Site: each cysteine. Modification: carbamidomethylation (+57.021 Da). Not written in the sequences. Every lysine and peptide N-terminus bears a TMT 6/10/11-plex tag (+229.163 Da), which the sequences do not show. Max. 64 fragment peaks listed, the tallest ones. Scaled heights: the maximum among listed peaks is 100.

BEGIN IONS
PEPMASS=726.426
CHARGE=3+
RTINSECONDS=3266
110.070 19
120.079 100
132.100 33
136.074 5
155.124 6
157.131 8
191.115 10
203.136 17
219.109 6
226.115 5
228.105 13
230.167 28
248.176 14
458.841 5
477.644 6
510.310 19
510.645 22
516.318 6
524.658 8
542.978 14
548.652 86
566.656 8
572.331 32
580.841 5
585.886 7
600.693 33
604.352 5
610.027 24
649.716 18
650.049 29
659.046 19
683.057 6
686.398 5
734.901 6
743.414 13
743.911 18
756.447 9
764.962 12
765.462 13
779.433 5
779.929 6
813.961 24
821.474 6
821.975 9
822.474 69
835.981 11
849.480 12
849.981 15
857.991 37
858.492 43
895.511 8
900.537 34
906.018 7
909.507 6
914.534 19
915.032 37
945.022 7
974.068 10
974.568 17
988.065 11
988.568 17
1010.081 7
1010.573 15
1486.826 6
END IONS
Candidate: KKPERSDDALFAL (confidence 0.99)
PTMs: only the fixed ones | Elemental formula: C90[13C]12H168N21[15N]3O27 | Source protein: TOM1-like protein 2 (Tom1l2, Q5SRX1) | Position in protein: 495-507 | Species: Mus musculus | Order taken from the database: K1-E4, R5-D7
Fragment matches: y1 132.100; y2 203.136; b4++ 585.886; b7++ 764.962; b8++ 822.474; b9++ 857.991; b10++ 914.534; b11++ 988.065; b7-NH3++ 756.447; b8-NH3++ 813.961; b9-NH3++ 849.480; b10-NH3++ 906.018; imm(F) 120.079; intact tag 230.167; b7++ isotope 765.462; b9-NH3++ isotope 849.981; b9++ isotope 858.492; b10++ isotope 915.032; b11++ isotope 988.568

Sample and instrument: Biological source: Mus musculus. The sample: run type: fraction series; material: striatum; mixed conditions: vehicle + L-dopa and sitagliptin + L-dopa; fraction: fraction 11. Digestion protease: trypsin. Note that the data were acquired on Orbitrap Exploris 240 with HCD fragmentation.